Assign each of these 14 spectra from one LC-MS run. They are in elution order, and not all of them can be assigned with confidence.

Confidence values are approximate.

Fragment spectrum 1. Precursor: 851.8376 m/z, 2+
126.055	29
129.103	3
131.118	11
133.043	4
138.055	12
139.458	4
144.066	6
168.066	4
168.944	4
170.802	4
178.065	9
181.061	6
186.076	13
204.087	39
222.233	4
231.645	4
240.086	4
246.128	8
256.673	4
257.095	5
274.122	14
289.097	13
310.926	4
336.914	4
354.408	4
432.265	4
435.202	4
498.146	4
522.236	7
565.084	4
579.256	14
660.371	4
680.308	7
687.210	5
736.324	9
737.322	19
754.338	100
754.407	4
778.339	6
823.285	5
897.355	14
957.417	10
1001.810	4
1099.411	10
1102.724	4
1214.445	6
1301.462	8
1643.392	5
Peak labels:
435.202 y3 +C(cam)QK
522.236 y4 +S
579.256 y5 +G
680.308 y6 +T
737.322 y7 +G
897.355 y8 +C(cam)
1099.411 y10 +SD
1214.445 y11 +D
1301.462 y12 +S
274.122 b2 +IC(cam)
129.103 y1-H2O
246.128 a2
133.043 immonium C(cam)
Candidate: IC(cam)QSDSDC(cam)GTGSC(cam)QK
Conf.: strong
Theoretical neutral mass: 1701.6393 Da; Termini: one end was not made by the enzyme; Order not shown by the fragments: I1-C2, S6-D7, C13-K15

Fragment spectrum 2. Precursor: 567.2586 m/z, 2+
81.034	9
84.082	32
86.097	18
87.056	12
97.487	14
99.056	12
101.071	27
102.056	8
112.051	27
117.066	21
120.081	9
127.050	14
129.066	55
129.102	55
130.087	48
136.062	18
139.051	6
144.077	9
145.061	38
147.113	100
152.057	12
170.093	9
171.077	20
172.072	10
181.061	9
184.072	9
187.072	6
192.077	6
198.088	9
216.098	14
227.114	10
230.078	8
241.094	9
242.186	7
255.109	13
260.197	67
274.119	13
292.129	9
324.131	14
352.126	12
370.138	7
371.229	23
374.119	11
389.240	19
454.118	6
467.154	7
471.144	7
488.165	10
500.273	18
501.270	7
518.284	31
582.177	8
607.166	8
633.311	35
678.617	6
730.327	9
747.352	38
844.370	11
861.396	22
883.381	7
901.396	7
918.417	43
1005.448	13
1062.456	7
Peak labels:
147.113 y1 +K
260.197 y2 +L
389.240 y3 +E
518.284 y4 +E
633.311 y5 +D
747.352 y6 +N
861.396 y7 +N
918.417 y8 +G
1005.448 y9 +S
129.066 b2 +AG
216.098 b3 +S
129.102 y1-H2O
130.087 y1-NH3
242.186 y2-H2O
371.229 y3-H2O
500.273 y4-H2O
730.327 y6-NH3
844.370 y7-NH3
901.396 y8-NH3
198.088 b3-H2O
255.109 b4-H2O
370.138 b5-NH3
101.071 a2
117.066 int. GS-CO
127.050 int. GS-H2O
144.077 int. GN-CO
145.061 int. GS
172.072 int. GN
230.078 int. ND
374.119 int. DEE
488.165 int. NDEE
84.082 immonium K-NH3
86.097 immonium L/I
87.056 immonium N
102.056 immonium E
Candidate: AGSGNNDEELK
Conf.: very strong
Theoretical neutral mass: 1132.4996 Da; Termini: one end was not made by the enzyme; Order not shown by the fragments: A1-G2

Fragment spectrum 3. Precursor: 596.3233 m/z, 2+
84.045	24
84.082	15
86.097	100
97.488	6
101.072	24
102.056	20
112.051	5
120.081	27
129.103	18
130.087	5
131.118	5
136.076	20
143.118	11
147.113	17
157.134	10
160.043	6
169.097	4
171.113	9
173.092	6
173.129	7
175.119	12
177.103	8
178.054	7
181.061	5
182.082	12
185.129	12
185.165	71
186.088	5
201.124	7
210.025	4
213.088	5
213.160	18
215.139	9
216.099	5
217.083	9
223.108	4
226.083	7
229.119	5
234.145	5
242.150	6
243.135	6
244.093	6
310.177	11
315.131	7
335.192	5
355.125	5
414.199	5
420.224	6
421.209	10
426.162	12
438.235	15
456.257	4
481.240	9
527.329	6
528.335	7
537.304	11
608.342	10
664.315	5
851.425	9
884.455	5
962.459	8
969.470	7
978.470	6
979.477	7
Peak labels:
147.113 y1 +K
234.145 y2 +S
335.192 y3 +T
664.315 y6 +EEA
978.470 y10
213.160 b2 +LV
129.103 y1-H2O
130.087 y1-NH3
185.165 a2
216.099 int. SGA
84.045 immonium E-H2O
84.082 immonium K-NH3
86.097 immonium L/I
102.056 immonium E
979.477 y10 M+1
Candidate: LVSGAVEEATSK at M+1
Conf.: moderate

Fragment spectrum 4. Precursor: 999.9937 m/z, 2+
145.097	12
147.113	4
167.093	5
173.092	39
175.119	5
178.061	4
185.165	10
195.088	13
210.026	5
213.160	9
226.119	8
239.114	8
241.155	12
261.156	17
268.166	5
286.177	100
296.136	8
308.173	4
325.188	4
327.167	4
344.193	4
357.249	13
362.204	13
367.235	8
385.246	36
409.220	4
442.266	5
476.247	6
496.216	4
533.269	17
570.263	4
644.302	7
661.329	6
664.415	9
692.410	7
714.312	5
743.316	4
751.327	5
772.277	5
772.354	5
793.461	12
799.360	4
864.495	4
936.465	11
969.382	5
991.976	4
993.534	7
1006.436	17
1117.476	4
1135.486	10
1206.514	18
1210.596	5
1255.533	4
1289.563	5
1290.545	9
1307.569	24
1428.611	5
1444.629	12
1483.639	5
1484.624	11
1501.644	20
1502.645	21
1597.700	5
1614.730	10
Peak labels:
147.113 y1 +K
261.156 y2 +N
1501.644 y14
751.327 y14²⁺
1614.730 y15 +I
173.092 b2 +TA
286.177 b3 +I
385.246 b4 +V
1483.639 y14-H2O
1484.624 y14-NH3
1597.700 y15-NH3
799.360 y15-NH3²⁺
268.166 b3-H2O
367.235 b4-H2O
145.097 a2
357.249 a4
185.165 int. IV-CO
213.160 int. IV
239.114 int. HT
1502.645 y14 M+1
Candidate: TAIVIAHTAEGC(cam)QQGNSNK
Conf.: moderate

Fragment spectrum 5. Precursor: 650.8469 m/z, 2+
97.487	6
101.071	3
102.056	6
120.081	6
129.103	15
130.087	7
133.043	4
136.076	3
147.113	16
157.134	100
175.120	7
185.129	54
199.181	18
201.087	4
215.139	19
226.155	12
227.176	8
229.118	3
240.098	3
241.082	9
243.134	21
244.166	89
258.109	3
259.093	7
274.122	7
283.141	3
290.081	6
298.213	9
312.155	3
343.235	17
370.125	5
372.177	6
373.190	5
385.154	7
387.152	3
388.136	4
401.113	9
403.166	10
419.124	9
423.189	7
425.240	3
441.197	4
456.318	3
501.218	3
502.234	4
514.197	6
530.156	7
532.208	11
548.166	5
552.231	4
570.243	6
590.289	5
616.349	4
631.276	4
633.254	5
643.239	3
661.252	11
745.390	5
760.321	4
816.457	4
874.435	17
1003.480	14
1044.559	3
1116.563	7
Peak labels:
147.113 y1 +K
244.166 y2 +P
343.235 y3 +V
456.318 y4 +I
616.349 y5 +C(cam)
745.390 y6 +E
874.435 y7 +E
1003.480 y8 +E
1116.563 y9 +L
185.129 b2 +AI
298.213 b3 +L
129.103 y1-H2O
130.087 y1-NH3
226.155 y2-H2O
157.134 a2
199.181 int. IL-CO
215.139 int. LE-CO
227.176 int. IL
241.082 int. EE-H2O
243.134 int. LE
259.093 int. EE
274.122 int. C(cam)I
290.081 int. EC(cam)
370.125 int. EEE-H2O
372.177 int. LEE
373.190 int. C(cam)IV
385.154 int. EC(cam)I-H2O
388.136 int. EEE
401.113 int. EEC(cam)-H2O
403.166 int. EC(cam)I
419.124 int. EEC(cam)
501.218 int. LEEE
502.234 int. EC(cam)IV
532.208 int. EEC(cam)I
548.166 int. EEEC(cam)
102.056 immonium E
133.043 immonium C(cam)
Candidate: AILEEEC(cam)IVPK
Conf.: very strong
Theoretical neutral mass: 1299.6744 Da; Termini: one end was not made by the enzyme; Order not shown by the fragments: A1-I2

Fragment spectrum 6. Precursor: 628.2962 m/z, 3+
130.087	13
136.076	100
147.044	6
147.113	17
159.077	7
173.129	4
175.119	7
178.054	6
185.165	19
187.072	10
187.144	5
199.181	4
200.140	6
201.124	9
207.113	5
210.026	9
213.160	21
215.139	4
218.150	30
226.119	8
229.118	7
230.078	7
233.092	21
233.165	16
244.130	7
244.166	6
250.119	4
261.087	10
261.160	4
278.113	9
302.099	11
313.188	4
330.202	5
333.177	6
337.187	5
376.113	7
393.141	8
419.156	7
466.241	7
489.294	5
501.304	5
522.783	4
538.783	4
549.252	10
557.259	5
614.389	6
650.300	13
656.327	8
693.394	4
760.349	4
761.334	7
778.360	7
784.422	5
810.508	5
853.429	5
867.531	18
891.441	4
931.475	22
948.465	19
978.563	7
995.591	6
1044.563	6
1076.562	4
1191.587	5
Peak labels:
147.113 y1 +K
218.150 y2 +A
333.177 y3 +D
549.252 y5 +SE
650.300 y6 +T
778.360 y7 +Q
891.441 y8 +I
948.465 y9 +G
1076.562 y10 +K
538.783 y10²⁺
1191.587 y11 +D
278.113 b2 +YN
393.141 b3 +D
130.087 y1-NH3
200.140 y2-H2O
201.124 y2-NH3
760.349 y7-H2O
761.334 y7-NH3
261.087 b2-NH3
376.113 b3-NH3
250.119 a2
159.077 int. DA-CO
187.072 int. DA
229.118 int. DL
230.078 int. ND
244.130 int. DK
302.099 int. DAD
136.076 immonium Y
Candidate: YNDADLDKGIQTSEDAK
Conf.: very strong
Theoretical neutral mass: 1881.8592 Da; Termini: one end was not made by the enzyme; Order not shown by the fragments: Y1-N2, A4-L6, S13-E14

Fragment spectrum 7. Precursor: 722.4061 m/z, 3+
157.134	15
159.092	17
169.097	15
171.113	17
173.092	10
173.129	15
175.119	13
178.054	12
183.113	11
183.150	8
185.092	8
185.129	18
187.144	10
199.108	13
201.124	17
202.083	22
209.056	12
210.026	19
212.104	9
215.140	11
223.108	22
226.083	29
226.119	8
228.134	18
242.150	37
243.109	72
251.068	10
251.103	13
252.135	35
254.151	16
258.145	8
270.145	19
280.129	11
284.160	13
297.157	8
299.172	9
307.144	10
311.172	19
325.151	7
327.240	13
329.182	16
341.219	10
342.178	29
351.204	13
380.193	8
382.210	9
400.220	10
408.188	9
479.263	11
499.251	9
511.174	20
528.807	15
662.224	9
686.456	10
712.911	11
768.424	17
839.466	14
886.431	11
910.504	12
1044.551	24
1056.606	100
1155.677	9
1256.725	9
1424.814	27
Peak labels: none made
Candidate: not identified

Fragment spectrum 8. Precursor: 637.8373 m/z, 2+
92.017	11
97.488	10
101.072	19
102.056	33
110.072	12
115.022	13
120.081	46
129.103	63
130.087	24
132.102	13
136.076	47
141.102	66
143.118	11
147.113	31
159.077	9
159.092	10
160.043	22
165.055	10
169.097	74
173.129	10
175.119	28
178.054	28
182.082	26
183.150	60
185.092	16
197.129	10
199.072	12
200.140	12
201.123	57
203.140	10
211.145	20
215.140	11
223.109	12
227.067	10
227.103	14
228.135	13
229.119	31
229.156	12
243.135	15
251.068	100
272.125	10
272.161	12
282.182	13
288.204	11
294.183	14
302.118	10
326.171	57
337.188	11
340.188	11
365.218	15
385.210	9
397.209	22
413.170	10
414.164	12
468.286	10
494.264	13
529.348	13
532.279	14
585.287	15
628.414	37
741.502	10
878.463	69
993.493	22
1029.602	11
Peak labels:
175.119 y1 +R
288.204 y2 +I
529.348 y4 +QL
628.414 y5 +V
741.502 y6 +I
227.067 b2-H2O
102.056 a1
101.072 immonium Q
Candidate: EDSSN(deam)IVQLIR
Conf.: weak
Not ruled out: EDSSNIVQLIR at M+1 (weak)
Either deamidation, or the instrument picked a heavier isotope.

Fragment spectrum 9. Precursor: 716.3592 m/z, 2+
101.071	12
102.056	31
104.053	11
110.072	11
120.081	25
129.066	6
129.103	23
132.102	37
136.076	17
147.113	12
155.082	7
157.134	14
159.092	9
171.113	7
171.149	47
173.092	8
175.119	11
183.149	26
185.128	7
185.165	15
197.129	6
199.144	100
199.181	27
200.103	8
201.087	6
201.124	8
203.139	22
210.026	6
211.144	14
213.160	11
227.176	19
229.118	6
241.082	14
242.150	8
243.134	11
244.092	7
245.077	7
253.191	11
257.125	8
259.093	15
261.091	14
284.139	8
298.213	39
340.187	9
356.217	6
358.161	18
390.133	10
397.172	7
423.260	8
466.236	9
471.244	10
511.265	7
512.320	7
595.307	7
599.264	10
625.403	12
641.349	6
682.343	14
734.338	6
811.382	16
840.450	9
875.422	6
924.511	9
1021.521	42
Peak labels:
132.102 y1 +L
203.139 y2 +A
227.176 b2 +II
356.217 b3 +E
471.244 b4 +D
641.349 b6 +LG
840.450 b8 +AQ
185.128 y2-H2O
199.181 a2
101.071 immonium Q
102.056 immonium E
104.053 immonium M
Candidate: IIEDLGAQMEEAL
Conf.: strong
Theoretical neutral mass: 1430.6963 Da; Termini: one end was not made by the enzyme; Order not shown by the fragments: L5-G6, A7-Q8, M9-E11

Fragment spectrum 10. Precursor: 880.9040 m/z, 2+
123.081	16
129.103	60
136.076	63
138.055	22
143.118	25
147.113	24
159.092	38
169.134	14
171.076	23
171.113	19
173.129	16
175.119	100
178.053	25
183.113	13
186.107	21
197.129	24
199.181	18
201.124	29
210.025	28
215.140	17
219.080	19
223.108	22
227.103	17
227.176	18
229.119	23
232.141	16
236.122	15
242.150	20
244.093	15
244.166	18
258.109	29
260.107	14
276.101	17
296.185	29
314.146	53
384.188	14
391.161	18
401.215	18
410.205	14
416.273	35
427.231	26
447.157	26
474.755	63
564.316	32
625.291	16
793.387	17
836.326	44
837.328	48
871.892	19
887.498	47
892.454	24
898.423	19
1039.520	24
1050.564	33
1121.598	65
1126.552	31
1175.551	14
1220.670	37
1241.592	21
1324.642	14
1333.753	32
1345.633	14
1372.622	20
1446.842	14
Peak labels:
175.119 y1 +R
564.316 b4
427.231 b7²⁺ +STT
1039.520 b9 +EG
1126.552 b10 +S
1241.592 b11 +D
296.185 b2-NH3
871.892 prec-H2O²⁺
Candidate: RRHNSTTEGSDSEER
Conf.: very weak
Not ruled out: VEWSSSSVFFSGGMPR at M+1 (very weak)
The evidence is split between these peptides.

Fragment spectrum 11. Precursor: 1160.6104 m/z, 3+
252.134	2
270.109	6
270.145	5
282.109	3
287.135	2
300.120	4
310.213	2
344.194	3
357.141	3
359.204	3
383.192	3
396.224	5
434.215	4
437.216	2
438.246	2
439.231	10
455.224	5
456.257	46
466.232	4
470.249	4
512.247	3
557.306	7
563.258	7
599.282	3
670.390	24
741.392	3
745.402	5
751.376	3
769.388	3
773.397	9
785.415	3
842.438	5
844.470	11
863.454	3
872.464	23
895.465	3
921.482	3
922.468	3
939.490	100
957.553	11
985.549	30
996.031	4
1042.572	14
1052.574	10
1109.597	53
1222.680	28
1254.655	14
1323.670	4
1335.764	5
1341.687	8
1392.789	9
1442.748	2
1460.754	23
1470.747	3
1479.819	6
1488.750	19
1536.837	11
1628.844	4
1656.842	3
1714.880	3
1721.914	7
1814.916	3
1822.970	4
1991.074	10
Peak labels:
842.438 b8
939.490 b9 +P
1052.574 b10 +L
1656.842 y15-NH3
921.482 b9-H2O
922.468 b9-NH3
310.213 int. PLV
Candidate: LQADVLN(deam)SPLVLVARTDAEAATMIDSNIEPRR
Conf.: very weak
Not ruled out: LQ(deam)ADVLNSPLVLVARTDAEAATMIDSNIEPRR (very weak)
The fragments leave the site open.

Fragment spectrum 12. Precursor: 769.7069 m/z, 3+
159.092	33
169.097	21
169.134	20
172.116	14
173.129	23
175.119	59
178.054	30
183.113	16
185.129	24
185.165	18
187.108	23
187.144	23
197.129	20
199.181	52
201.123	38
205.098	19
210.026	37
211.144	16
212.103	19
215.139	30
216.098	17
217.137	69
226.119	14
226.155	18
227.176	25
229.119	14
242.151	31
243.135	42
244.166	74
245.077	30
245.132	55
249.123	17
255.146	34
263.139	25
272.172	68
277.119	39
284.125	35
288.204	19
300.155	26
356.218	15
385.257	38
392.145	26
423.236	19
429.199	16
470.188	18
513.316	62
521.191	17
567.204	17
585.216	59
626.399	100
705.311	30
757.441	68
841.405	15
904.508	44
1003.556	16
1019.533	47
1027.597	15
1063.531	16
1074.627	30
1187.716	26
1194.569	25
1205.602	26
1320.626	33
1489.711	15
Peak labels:
175.119 y1 +R
272.172 y2 +P
385.257 y3 +L
513.316 y4 +Q
626.399 y5 +I
757.441 y6 +M
904.508 y7 +F
1019.533 y8 +D
1205.602 y10 +GE
1320.626 y11 +D
185.129 b2 +AL
300.155 b3 +D
429.199 b4 +E
705.311 b6 +FE
255.146 y2-NH3
284.125 int. PAD
392.145 int. DEF
470.188 int. PADGE
521.191 int. DEFE
585.216 int. PADGED
Candidate: ALDEFEIPADGEDFMIQLPR at M+1
Conf.: very strong
Theoretical neutral mass: 2305.0936 Da; Order not shown by the fragments: A1-L2, F5-E6, I7-A9, G11-E12

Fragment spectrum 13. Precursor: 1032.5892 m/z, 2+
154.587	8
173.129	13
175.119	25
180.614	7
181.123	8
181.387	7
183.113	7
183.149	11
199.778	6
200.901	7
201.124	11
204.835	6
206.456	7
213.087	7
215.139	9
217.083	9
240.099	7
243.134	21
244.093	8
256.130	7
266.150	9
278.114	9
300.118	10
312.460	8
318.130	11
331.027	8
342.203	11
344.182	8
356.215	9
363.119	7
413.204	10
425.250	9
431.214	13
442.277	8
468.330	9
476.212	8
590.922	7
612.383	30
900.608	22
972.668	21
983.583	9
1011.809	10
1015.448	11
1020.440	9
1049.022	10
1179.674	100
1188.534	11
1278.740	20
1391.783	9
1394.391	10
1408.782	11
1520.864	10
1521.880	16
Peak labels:
175.119 y1 +R
442.277 y4 +PGL
612.383 y6 +LG
1179.674 y11
1278.740 y12 +V
1520.864 y14 +LE
201.124 b2 +IS
431.214 b4 +TE
425.250 y4-NH3
183.113 b2-H2O
413.204 b4-H2O
173.129 a2
300.118 int. STE-H2O
318.130 int. STE
342.203 int. LEV
344.182 int. TEI
356.215 int. EIL
Candidate: ISTEILEVPLLEDLGPGLR
Conf.: strong
Theoretical neutral mass: 2063.1514 Da; Order not shown by the fragments: I1-S2, T3-E4, L6-E7, P9-D13, L14-G15, P16-L18

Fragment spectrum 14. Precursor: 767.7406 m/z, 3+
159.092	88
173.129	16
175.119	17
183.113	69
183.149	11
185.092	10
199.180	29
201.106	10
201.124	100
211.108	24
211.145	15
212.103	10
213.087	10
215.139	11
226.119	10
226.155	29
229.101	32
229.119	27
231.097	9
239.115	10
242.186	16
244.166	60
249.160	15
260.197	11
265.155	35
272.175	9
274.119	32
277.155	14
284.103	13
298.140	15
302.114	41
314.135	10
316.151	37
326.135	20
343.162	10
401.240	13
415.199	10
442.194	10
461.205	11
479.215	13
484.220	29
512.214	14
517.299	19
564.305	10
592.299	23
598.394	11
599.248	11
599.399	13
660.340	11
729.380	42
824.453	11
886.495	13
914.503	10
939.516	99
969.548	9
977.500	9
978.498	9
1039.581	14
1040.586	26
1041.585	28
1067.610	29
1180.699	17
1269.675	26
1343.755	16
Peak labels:
244.166 y2 +PK
517.299 y5 +TTA
729.380 y7 +PD
939.516 y9 +PL
1067.610 y10 +K
1180.699 y11 +L
1343.755 y12 +Y
886.495 y16²⁺
229.119 b2 +EV
226.155 y2-H2O
824.453 y8-H2O
211.108 b2-H2O
326.135 b3-H2O
512.214 b4-H2O
201.124 a2
316.151 a3
183.149 int. PL-CO
185.092 int. PD-CO
211.145 int. PL
213.087 int. PD
242.186 int. LK
249.160 int. IY-CO
274.119 int. DW-CO
277.155 int. IY
302.114 int. DW
314.135 int. PDT
415.199 int. DWL
479.215 int. SDIY
159.092 immonium W
Candidate: EVDWLSDIYLKPLPDTTAPK
Conf.: strong
Theoretical neutral mass: 2300.1940 Da; Order not shown by the fragments: E1-V2, D3-W4, L5-I8, P12-L13, P14-D15, T16-A18, P19-K20

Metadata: Experimental condition: organism: Montipora capitata; material: coral tissue and skeletal matrix. Digestion enzyme: trypsin. The fragmentation method was HCD, and the measurements were made on Q Exactive.